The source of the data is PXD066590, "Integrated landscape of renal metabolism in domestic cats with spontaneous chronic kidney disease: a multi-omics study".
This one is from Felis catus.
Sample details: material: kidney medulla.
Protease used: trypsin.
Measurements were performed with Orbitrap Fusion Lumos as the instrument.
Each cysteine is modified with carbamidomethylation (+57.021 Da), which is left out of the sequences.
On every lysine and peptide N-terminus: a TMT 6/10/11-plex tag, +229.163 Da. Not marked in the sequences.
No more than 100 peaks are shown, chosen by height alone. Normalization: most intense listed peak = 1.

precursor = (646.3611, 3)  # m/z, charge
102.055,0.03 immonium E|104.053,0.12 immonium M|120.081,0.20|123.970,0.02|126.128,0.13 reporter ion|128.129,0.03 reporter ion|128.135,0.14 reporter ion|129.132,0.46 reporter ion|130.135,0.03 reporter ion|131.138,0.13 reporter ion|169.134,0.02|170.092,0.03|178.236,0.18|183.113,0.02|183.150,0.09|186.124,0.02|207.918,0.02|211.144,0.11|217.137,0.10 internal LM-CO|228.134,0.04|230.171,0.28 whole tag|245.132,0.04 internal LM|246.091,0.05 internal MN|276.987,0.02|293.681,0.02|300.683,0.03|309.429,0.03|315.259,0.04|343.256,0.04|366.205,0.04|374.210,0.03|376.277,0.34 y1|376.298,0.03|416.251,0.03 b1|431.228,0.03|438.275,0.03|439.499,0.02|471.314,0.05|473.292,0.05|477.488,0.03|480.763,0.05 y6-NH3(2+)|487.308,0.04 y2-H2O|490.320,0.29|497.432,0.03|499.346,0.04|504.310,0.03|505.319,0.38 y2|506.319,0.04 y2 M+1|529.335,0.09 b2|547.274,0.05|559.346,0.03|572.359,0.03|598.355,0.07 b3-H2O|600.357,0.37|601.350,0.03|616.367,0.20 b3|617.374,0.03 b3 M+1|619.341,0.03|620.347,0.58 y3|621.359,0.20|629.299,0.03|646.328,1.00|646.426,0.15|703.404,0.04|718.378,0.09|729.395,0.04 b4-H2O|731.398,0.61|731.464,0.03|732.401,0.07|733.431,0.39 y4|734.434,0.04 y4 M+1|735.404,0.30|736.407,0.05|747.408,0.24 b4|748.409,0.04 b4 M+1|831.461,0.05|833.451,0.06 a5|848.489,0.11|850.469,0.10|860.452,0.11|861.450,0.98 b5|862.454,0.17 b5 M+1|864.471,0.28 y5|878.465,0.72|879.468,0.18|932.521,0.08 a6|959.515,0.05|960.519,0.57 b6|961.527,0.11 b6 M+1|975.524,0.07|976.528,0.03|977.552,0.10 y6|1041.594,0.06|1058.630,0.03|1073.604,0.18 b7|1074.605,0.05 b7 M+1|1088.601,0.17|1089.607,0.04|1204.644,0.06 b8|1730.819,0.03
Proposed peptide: WLSMNVLMLDEK
Chance of being right: 0.99
Close rivals: -
Molecular formula: C82[13C]8H147N17[15N]2O23S2 | Backbone bonds with an ion: 11 of 11 | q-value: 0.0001